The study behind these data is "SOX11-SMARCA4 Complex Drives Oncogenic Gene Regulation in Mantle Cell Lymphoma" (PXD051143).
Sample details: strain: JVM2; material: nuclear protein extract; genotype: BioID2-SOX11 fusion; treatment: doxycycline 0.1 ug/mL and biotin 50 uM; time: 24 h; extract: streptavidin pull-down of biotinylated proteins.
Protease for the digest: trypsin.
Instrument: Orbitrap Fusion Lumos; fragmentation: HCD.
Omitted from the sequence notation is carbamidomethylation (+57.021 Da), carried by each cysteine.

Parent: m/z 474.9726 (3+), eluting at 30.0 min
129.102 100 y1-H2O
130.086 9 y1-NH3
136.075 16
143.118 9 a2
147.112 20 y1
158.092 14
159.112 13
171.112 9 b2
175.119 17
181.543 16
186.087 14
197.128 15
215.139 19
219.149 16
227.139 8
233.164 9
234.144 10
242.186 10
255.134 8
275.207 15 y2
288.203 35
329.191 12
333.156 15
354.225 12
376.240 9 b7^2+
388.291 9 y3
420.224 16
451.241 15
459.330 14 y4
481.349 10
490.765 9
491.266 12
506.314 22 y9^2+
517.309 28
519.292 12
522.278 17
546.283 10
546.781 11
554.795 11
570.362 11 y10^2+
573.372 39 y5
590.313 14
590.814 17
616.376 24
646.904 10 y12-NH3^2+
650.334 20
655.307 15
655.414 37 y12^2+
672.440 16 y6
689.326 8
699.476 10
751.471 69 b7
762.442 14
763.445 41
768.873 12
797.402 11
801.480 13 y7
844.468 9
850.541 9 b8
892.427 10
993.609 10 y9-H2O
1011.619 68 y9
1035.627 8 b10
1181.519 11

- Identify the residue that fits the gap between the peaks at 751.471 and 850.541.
  The observed gap, 99.070, agrees with the residue mass of valine (V), 99.068.

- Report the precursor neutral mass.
  1421.896 Da, i.e. (m/z − 1.00728) × 3.

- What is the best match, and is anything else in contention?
  LGLKPLEVNAIKK, confident

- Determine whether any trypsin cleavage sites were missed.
  Yes, 1: after K12.

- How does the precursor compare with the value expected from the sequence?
  The calculated m/z equals 474.9729; accordingly, the error equals -0.7 ppm.

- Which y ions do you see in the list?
  y1, y2, y3, y4, y5, y6, y7, y9, y10 and y12.